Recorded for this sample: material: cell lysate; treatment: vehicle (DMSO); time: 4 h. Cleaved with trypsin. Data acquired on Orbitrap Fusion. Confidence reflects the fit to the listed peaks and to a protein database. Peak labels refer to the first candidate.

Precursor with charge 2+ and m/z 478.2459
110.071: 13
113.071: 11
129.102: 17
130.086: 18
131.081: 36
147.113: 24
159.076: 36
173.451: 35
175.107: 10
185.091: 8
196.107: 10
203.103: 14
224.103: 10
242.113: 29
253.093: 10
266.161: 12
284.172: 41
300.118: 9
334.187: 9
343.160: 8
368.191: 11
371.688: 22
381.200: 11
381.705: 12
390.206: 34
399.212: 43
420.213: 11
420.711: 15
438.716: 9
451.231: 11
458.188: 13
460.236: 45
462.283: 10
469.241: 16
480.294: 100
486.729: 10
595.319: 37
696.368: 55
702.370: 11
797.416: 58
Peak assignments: imm(H) = 110.071, y1-H2O = 129.102, y1-NH3 = 130.086, a2 = 131.081, y1 = 147.113, b2 = 159.076, internal TT-CO = 175.107, internal TT-H2O = 185.091, internal TT = 203.103, b3-H2O = 242.113, y2-H2O = 266.161, y2 = 284.172, internal PVH = 334.187, b4-H2O = 343.160, y7-H2O^2+ = 390.206, y7^2+ = 399.212, b5-H2O = 458.188, y4-H2O = 462.283, precursor-H2O^2+ = 469.241, y4 = 480.294, y5 = 595.319, y6 = 696.368, y7 = 797.416
First choice: GTTTDPVHK - high
Mods: none; Chemical formula: C40H66N12O15; Mass error: +0.2 ppm; Explained intensity: 72%; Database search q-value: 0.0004; Protein: GTPase (WMQ36_30410, A0ABV1DJE9); Protein positions: 44-52